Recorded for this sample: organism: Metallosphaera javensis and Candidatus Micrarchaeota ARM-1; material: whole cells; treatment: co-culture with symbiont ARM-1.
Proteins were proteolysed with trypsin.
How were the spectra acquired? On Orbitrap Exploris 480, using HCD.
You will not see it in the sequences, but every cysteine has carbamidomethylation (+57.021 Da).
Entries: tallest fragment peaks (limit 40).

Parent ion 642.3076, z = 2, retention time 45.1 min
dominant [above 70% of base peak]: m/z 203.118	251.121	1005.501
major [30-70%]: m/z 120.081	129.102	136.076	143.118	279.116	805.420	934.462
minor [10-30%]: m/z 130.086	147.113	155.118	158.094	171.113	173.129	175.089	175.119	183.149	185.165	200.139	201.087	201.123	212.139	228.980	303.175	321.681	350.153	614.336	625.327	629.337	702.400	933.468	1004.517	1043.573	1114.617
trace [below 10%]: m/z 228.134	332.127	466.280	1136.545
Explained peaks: 120.08 (imm(F)), 136.08 (imm(Y)), 158.09 (y1-NH3), 175.12 (y1), 201.09 (int. AQ[+0.9840]), 251.12 (a2), 279.12 (b2), 303.18 (y3), 321.68 (y6^2), 332.13 (int. MAQ[+0.9840]), 350.15 (b3), 625.33 (y6-NH3), 805.42 (y7), 934.46 (y8), 1005.50 (y9), 1136.55 (y10)
Assignment: FMAQ[+0.9840]YPIEAGR
Match probability: 99%
Theoretical neutral mass: 1282.6016 Da
Error: -0.7 ppm
Matched intensity: 55%
Bonds covered: 7 of 10
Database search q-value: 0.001
Neutral mass: 1282.601 Da